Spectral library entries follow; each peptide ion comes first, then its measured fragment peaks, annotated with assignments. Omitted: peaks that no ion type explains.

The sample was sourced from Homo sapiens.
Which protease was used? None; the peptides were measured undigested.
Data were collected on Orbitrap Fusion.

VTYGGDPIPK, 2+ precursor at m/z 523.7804
129.102 92 y1-H2O
130.086 23 y1-NH3
136.076 493 immonium Y
147.113 87 y1
173.129 376 a2
183.113 51 b2-H2O
183.149 129 int(PI-CO)
201.124 165 b2
211.144 69 int(PI)
221.092 37 int(YG)
226.155 106 y2-H2O
237.124 254 int(TY-CO)
244.166 999 y2
247.108 13 int(TY-H2O)
265.118 30 int(TY)
270.109 21 int(GDP)
278.113 21 int(YGG)
327.130 119 int(GGDP)
346.176 29 b3-H2O
357.250 34 y3
393.141 265 int(YGGD)
423.722 19 y8²⁺
454.303 486 y4
626.351 76 y6
683.373 671 y7
846.437 613 y8
947.485 194 y9
How sure: 0.99

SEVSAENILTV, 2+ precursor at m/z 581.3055
118.086 174 y1
159.077 104 int(SA)
159.113 53 int(VS-CO)
187.108 47 int(VS)
187.145 83 int(LT-CO)
189.087 555 a2
197.129 45 int(LT-H2O)
200.140 78 int(NI-CO)
201.087 59 int(AE)
201.123 157 y2-H2O
215.139 150 int(LT)
217.082 999 b2
219.134 887 y2
228.135 65 int(NI)
244.094 197 int(EN)
288.119 64 int(SAE)
314.208 138 y3-H2O
315.130 128 int(AEN)
316.150 124 b3
341.219 41 int(NIL)
357.177 56 int(ENI)
385.173 55 b4-H2O
402.163 283 int(SAEN)
403.185 39 b4
428.217 45 int(AENI)
456.211 86 b5-H2O
474.221 70 b5
585.253 72 b6-H2O
603.263 186 b6
699.297 67 b7-H2O
717.302 295 b7
802.399 69 a8
812.380 56 b8-H2O
828.449 55 y8-H2O
830.387 313 b8
How sure: 0.99

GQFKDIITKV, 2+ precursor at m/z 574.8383
120.081 536 immonium F
169.061 409 b2-NH3
186.087 914 b2
229.155 230 y2-NH3
246.182 639 y2
333.156 238 b3
342.203 197 int(DII)
347.229 391 y3
391.199 180 int(FKD)
443.251 83 int(DIIT)
460.313 132 y4
470.298 229 int(KDII)
504.282 234 int(FKDI)
558.269 89 b5-H2O
661.369 350 a6
671.353 97 b6-H2O
672.338 196 b6-NH3
688.425 195 y6
689.364 999 b6
774.450 93 a7
785.422 103 b7-NH3
802.444 652 b7
816.518 216 y7
885.486 213 b8-H2O
903.496 355 b8
963.588 459 y8
How sure: 0.99

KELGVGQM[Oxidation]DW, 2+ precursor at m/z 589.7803
159.092 939 immonium W
205.097 644 y1
240.135 91 b2-H2O
258.145 371 b2
300.156 100 int(ELG)
302.115 108 y2-H2O
320.125 393 y2
353.218 230 b3-H2O
371.229 521 b3
428.252 122 b4
448.150 255 int(GQM[Oxidation]D)
467.161 406 y3
499.325 396 a5
527.320 999 b5
712.400 416 b7
790.325 675 y7-H2O
910.463 304 b9-CH4SO
974.463 514 b9
How sure: 0.99

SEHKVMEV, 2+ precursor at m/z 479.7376
102.054 177 immonium E
104.053 348 immonium M
110.071 999 immonium H
118.086 511 y1
189.087 676 a2
217.082 154 b2
229.118 970 y2-H2O
336.130 464 b3-H2O
354.140 693 b3
482.236 587 b4
496.273 128 int(HKVM)
563.296 283 b5-H2O
581.306 968 b5
712.346 186 b6
How sure: 0.99

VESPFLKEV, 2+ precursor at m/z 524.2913
102.055 139 immonium E
118.086 69 y1
120.081 311 immonium F
157.097 118 int(SP-CO)
185.092 130 int(SP)
199.072 57 int(ES-H2O)
201.124 954 a2
217.082 53 int(ES)
217.134 163 int(PF-CO)
229.119 999 b2
242.187 284 int(LK)
245.128 339 int(PF)
314.151 125 int(SPF-H2O)
316.151 103 b3
332.160 494 int(SPF)
358.213 269 int(PFL)
366.718 324 y6²⁺
371.228 93 int(LKE)
375.224 480 y3
401.229 69 b7²⁺
410.234 55 y7²⁺
445.245 238 int(SPFL)
486.309 143 int(PFLK)
488.308 248 y4
518.298 133 int(FLKE)
615.352 183 int(PFLKE)
635.377 247 y5
714.423 54 y6-H2O
732.430 391 y6
801.452 107 b7
819.463 332 y7
930.496 102 b8
948.502 69 y8
How sure: 0.99